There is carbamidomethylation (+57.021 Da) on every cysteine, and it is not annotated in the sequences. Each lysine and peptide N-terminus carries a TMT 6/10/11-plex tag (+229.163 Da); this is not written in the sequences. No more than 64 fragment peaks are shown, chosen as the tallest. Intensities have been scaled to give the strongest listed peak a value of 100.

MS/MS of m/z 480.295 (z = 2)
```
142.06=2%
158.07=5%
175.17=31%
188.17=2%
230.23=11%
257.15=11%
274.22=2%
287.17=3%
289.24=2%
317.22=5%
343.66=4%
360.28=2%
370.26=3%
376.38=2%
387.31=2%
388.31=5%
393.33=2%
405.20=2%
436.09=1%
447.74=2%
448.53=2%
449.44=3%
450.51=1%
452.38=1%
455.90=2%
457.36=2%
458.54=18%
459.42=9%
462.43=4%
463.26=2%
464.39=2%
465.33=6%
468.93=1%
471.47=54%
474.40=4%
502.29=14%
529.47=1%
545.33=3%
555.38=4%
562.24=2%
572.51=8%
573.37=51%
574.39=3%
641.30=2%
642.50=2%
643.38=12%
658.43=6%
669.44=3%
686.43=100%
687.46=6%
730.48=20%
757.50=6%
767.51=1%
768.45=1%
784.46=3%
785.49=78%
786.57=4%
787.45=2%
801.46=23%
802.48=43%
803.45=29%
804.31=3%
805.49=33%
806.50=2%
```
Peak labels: [(175.17, "y1 +R"), (274.22, "y2 +V"), (387.31, "y3 +L"), (458.54, "y4 +A"), (572.51, "y5 +N"), (643.38, "y6 +A"), (317.22, "b1 +S"), (388.31, "b2 +A"), (502.29, "b3 +N"), (573.37, "b4 +A"), (686.43, "b5 +L"), (785.49, "b6 +V"), (158.07, "y1-NH3"), (257.15, "y2-NH3"), (669.44, "b5-NH3"), (289.24, "a1"), (474.40, "a3"), (545.33, "a4"), (658.43, "a5"), (757.50, "a6"), (471.47, "parent-H2O^2"), (574.39, "b4 isotope"), (687.46, "b5 isotope"), (786.57, "b6 isotope")]
Candidate: SANALVR - near certain, 99%
Modifications: only the fixed ones | Formula: C38[13C]4H75N12[15N]O12 | Monoisotopic mass: 958.5763 Da | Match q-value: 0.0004 | From protein: Solute carrier family 12 member 9 (SLC12A9, Q9BXP2) | Protein positions: 836-842 | Order not fixed by the main ion series: none

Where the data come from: Species: Homo sapiens. Recorded for this sample: fraction: 17. Peptides were produced with trypsin as the protease. Instrument used: Orbitrap Fusion Lumos. Fragmentation used: CID. MS2 resolution: low (0.5 m/z tolerance).